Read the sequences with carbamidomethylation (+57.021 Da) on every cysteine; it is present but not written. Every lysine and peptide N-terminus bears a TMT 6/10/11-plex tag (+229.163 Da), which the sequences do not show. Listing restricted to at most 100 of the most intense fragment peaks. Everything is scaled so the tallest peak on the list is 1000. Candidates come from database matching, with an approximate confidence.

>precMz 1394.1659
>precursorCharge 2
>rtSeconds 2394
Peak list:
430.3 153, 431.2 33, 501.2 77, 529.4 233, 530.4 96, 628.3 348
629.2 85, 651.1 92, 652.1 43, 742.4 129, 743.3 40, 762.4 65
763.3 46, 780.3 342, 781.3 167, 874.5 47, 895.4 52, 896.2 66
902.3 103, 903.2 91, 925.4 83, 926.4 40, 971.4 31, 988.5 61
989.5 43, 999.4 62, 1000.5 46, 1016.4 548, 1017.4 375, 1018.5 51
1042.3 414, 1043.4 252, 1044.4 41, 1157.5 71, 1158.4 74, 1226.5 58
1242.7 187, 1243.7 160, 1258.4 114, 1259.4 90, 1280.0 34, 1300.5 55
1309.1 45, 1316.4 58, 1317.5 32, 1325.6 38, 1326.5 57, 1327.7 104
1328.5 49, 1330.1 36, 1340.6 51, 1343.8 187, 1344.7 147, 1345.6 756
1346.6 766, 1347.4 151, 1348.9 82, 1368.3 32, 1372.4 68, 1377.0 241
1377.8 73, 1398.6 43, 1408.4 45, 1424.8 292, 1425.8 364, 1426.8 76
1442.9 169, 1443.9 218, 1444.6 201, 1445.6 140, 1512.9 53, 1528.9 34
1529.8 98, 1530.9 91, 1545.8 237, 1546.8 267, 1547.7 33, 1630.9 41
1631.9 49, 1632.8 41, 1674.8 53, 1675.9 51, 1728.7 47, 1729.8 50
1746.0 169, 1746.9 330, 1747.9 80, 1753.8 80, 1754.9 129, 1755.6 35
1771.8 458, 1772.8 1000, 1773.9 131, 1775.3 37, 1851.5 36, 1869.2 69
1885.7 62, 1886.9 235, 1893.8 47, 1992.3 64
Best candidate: TVVVNCNPETVSTDFDECDK
Confidence: 99%
Calculated monoisotopic mass: 2786.3145 Da
Backbone bonds with an ion: 16 of 19
Protein match: Carbamoyl-phosphate synthase [ammonia], mitochondrial (Cps1, Q8C196)
Location: 1010-1029
Order not shown by the fragments: T1-V2, C18-K20
Labelled peaks:
- y3, 651.1
- y4, 780.3
- y5, 895.4
- y6, 1042.3
- y7, 1157.5
- y8, 1258.4
- y9, 1345.6
- y11, 1545.8
- y12, 1674.8
- y13, 1771.8
- b2, 430.3
- b3, 529.4
- b4, 628.3
- b5, 742.4
- b6, 902.3
- b7, 1016.4
- b9, 1242.7
- b10, 1343.8
- b11, 1442.9
- b12, 1529.8
- b13, 1630.9
- b14, 1746.0
- y4-H2O, 762.4
- y9-H2O, 1327.7
- y13-H2O, 1753.8
- y13-NH3, 1754.9
- b7-NH3, 999.4
- b10-H2O, 1325.6
- b10-NH3, 1326.5
- b11-H2O, 1424.8
- b11-NH3, 1425.8
- b12-NH3, 1512.9
- b14-NH3, 1728.7
- a6, 874.5
- a7, 988.5
- b2 iso1, 431.2
- b3 iso1, 530.4
- b4 iso1, 629.2
- y3 iso1, 652.1
- b5 iso1, 743.3
- y4 iso1, 781.3
- b7-NH3 iso1, 1000.5
- b7 iso1, 1017.4
- y6 iso1, 1043.4
- b9 iso1, 1243.7
- y8 iso1, 1259.4
- b10 iso1, 1344.7
- y9 iso1, 1346.6
- b11-NH3 iso1, 1426.8
- b12 iso1, 1530.9
- y11 iso1, 1546.8
- b13 iso1, 1631.9
- y12 iso1, 1675.9
- b14-NH3 iso1, 1729.8

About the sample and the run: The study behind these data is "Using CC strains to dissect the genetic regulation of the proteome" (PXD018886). Biological source: Mus musculus. Liver proteomes from male and female mice of 58 Collaborative Cross inbred strains were profiled to study genetic and sex regulation of protein abundance and map protein QTLs. Samples were multiplexed in twelve TMT11plex sets with a pooled reference channel, each fractionated before LC-MS/MS. Conditions of this sample: material: liver; strain: Collaborative Cross inbred strains (mixed); mixed: 10 Collaborative Cross mice of both sexes plus pooled reference channel. Digestion of the proteins employed trypsin. Instrument: Orbitrap Fusion Lumos; fragmentation: CID. The fragment scans are low resolution (about ±0.5 m/z).